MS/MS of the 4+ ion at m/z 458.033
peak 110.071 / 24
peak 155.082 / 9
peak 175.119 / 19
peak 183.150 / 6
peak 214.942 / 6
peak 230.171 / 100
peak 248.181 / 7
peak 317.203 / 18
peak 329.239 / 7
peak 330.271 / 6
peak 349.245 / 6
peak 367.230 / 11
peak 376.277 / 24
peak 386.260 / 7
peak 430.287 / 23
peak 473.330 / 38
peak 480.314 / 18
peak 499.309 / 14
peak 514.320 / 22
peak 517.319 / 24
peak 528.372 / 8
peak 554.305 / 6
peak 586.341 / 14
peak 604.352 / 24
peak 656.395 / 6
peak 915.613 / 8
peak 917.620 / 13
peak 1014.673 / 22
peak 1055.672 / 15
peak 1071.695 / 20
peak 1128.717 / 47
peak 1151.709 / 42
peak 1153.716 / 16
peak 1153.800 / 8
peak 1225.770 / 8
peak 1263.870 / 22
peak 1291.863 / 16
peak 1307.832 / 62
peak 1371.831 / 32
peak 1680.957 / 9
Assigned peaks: y1 376.277, y2 473.330, y4 917.620, y5 1014.673, y6 1071.695, y7 1128.717, y8 1225.770, b1 317.203, b2 430.287, b3 517.319, b4 604.352, b3-H2O 499.309, b4-H2O 586.341, tag ion 230.171
What it could be: {"(tmt)-SLSSPGGPSK(tmt)PK(tmt)": "confident, 99%"}
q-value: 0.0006 | Observed mass: 1828.103 Da

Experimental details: Biological source: Homo sapiens. Conditions of this sample: strain: iPSC line with NKX2-1 GFP and SFTPC tdTomato reporters; material: iPSC-derived alveolar epithelial type 2 cells; genotype: doxycycline-inducible KRAS G12D in AAVS1; extract: whole proteome; tmt mix: doxycycline vs vehicle. Protein digestion was performed with trypsin. The mass spectrometer was Q Exactive HF-X. Fragments with a clear isotope pattern were recalculated as singly charged ions.